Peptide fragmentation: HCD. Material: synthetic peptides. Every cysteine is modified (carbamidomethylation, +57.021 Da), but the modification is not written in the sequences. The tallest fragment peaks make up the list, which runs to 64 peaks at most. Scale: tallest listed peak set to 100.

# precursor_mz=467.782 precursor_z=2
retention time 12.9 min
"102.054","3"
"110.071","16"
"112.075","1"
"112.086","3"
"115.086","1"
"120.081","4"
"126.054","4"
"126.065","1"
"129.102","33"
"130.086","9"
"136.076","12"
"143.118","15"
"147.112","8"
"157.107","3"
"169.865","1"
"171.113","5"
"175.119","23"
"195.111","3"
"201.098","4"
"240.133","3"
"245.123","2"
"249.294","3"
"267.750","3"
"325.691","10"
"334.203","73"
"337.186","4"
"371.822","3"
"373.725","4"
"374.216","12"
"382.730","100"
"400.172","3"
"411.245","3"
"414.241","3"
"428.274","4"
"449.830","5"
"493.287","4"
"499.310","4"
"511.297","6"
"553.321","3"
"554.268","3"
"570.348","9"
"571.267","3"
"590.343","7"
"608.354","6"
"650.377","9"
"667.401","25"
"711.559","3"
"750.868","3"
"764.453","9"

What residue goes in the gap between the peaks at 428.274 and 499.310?
Observed difference: 71.036. Matching residue: alanine (A). Residue mass: 71.037.

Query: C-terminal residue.
That is arginine (R).

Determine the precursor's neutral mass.
933.549 Da; that is (m/z − 1.00728) times 2.

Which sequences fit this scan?
AVPPAAPRR
Reliability: 0.99

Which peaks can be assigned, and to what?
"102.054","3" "unassigned"
"110.071","16" "unassigned"
"112.075","1" "unassigned"
"112.086","3" "R-NH3 immonium"
"115.086","1" "unassigned"
"120.081","4" "unassigned"
"126.054","4" "unassigned"
"126.065","1" "unassigned"
"129.102","33" "unassigned"
"130.086","9" "unassigned"
"136.076","12" "unassigned"
"143.118","15" "a2"
"147.112","8" "unassigned"
"157.107","3" "y1-H2O"
"169.865","1" "unassigned"
"171.113","5" "b2"
"175.119","23" "y1"
"195.111","3" "int PP"
"201.098","4" "unassigned"
"240.133","3" "int PAA"
"245.123","2" "unassigned"
"249.294","3" "unassigned"
"267.750","3" "unassigned"
"325.691","10" "y6-NH3++"
"334.203","73" "y6++"
"337.186","4" "int PPAA"
"371.822","3" "unassigned"
"373.725","4" "unassigned"
"374.216","12" "y7-NH3++"
"382.730","100" "y7++"
"400.172","3" "unassigned"
"411.245","3" "y3-NH3"
"414.241","3" "unassigned"
"428.274","4" "y3"
"449.830","5" "unassigned"
"493.287","4" "int PAAPR"
"499.310","4" "y4"
"511.297","6" "unassigned"
"553.321","3" "y5-NH3"
"554.268","3" "unassigned"
"570.348","9" "y5"
"571.267","3" "unassigned"
"590.343","7" "int PPAAPR"
"608.354","6" "unassigned"
"650.377","9" "y6-NH3"
"667.401","25" "y6"
"711.559","3" "unassigned"
"750.868","3" "unassigned"
"764.453","9" "y7"

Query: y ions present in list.
y1, y3, y4, y5, y6 and y7.

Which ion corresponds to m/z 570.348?
m/z 570.348 is identified as y5, representing the last 5 residues (AAPRR), charge 1+.

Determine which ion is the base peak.
The peak at m/z 382.730 is y7++: the last 7 residues (PPAAPRR), charge 2+.